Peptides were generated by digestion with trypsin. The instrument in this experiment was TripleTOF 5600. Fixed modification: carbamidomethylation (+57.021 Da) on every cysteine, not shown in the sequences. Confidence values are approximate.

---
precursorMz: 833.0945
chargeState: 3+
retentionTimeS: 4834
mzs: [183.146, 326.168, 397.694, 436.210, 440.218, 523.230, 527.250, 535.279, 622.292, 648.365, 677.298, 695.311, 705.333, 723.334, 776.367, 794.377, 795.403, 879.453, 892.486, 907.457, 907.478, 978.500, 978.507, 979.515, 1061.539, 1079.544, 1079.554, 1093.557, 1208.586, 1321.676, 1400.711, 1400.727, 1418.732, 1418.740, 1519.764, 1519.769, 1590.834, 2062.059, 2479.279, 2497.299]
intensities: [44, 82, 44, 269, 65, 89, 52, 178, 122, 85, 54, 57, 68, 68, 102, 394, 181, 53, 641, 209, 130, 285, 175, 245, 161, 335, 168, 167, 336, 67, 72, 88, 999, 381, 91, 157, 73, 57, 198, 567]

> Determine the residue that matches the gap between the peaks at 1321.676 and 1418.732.
The two peaks differ by 97.056; this matches proline (P), residue mass 97.053.

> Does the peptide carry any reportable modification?
No, none.

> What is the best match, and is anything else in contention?
GHNDVVTAIATPIDNSPFIVSSSR
Conf.: 0.99

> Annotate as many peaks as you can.
- 436.210: y4
- 535.279: y5 +V
- 648.365: y6 +I
- 892.486: y8 +PF
- 979.515: y9 +S
- 1093.557: y10 +N
- 1208.586: y11 +D
- 1321.676: y12 +I
- 1418.732: y13 +P
- 1519.769: y14 +T
- 1590.834: y15 +A
- 523.230: b5
- 622.292: b6 +V
- 723.334: b7 +T
- 794.377: b8 +A
- 397.694: b8(2+)
- 907.457: b9 +I
- 978.500: b10 +A
- 1079.544: b11 +T
- 2062.059: b20
- 1400.711: y13-H2O
- 879.453: y17-NH3(2+)
- 705.333: b7-H2O
- 776.367: b8-H2O
- 1061.539: b11-H2O
- 326.168: int(PID)

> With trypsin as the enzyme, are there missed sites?
Zero missed sites.

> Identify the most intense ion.
At m/z 1418.732: y13, corresponding to the last 13 residues (PIDNSPFIVSSSR), charge 1+.

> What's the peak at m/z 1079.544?
At m/z 1079.544 the ion is b11, which denotes the first 11 residues (GHNDVVTAIAT), charge 1+.